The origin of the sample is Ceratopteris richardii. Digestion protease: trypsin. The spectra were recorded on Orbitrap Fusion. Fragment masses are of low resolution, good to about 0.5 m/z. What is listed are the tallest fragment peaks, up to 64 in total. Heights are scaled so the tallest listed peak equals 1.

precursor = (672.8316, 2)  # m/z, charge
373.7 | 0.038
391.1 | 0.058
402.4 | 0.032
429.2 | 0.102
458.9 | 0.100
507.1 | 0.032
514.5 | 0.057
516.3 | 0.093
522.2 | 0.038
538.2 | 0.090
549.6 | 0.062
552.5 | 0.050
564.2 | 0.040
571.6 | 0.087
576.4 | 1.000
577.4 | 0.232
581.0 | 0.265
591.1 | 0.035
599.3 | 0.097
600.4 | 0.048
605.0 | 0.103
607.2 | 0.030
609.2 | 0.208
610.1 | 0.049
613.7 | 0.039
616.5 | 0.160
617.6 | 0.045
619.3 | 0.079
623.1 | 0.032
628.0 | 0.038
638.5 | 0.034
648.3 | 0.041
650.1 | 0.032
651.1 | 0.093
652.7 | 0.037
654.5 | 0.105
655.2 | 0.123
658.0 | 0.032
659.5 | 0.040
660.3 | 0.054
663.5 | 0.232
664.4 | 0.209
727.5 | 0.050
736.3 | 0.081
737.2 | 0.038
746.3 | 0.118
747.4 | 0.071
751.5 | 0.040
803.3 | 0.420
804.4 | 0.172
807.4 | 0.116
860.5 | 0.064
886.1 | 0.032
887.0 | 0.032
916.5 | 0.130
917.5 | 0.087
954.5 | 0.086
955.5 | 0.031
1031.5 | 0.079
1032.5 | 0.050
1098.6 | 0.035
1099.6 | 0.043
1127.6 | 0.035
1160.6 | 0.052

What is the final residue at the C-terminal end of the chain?
It is arginine (R).

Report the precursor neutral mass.
Take the m/z, subtract 1.00728, multiply what remains by 2, and you get 1343.649 Da.

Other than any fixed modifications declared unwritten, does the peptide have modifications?
No, nothing to report.

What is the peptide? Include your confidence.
{"LAEDLGHAFSER": "confident, 99%"}

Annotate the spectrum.
373.7 is y(6)++, 391.1 is y(3), 429.2 is b(4), 458.9 is y(8)++, 516.3 is y(9)++, 538.2 is y(4), 581.0 is y(10)++, 599.3 is b(6), 600.4 is b(6) iso1, 609.2 is y(5), 610.1 is y(5) iso1, 616.5 is y(11)++, 736.3 is b(7), 737.2 is b(7) iso1, 746.3 is y(6), 747.4 is y(6) iso1, 803.3 is y(7), 804.4 is y(7) iso1, 807.4 is b(8), 916.5 is y(8), 917.5 is y(8) iso1, 954.5 is b(9), 955.5 is b(9) iso1, 1031.5 is y(9), 1032.5 is y(9) iso1, 1160.6 is y(10)

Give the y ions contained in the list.
y3, y4, y5, y6, y7, y8, y9, y10 and y11.

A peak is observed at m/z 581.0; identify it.
m/z 581.0 is due to y(10)++, that is, the last 10 residues (EDLGHAFSER), charge 2+.